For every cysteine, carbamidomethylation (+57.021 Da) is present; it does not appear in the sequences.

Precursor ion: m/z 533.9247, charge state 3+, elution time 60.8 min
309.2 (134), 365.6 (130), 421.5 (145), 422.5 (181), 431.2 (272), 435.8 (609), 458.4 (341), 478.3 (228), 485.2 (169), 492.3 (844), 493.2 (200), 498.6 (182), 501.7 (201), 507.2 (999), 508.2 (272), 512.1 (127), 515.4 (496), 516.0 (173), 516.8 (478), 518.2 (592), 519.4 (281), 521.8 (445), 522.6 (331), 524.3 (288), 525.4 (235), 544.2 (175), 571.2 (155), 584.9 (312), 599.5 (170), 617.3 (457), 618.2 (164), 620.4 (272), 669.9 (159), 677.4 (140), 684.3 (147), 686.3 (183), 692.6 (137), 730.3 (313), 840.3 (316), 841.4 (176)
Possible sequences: {"AEHCCVLLVDVER": 0.99}
Modifications: only the fixed ones
Monoisotopic mass: 1598.7545 Da
Matched intensity: 31%
Bond coverage: 5 of 12
Peak identities: [(309.2, "y5²⁺"), (365.6, "y6²⁺"), (422.5, "y7²⁺"), (435.8, "b7²⁺"), (492.3, "b8²⁺"), (518.2, "y4"), (599.5, "b10²⁺"), (617.3, "y5"), (618.2, "y5+i"), (730.3, "y6")]

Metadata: Sample species: Pieris rapae rapae. The study characterizes the sperm proteome of the Cabbage White butterfly, comparing fertilizing eupyrene sperm with anucleate apyrene sperm. Sperm morphs were separated by panning from wild-caught adult males, pooled three males per biological replicate (six per morph), and analyzed label-free with technical replicates. Sample details: health: wild-caught adult male. The digesting enzyme was trypsin. Peptides were fragmented with CID and the spectra were recorded on Orbitrap Fusion Lumos. Expect fragment mass errors of up to 0.5 m/z.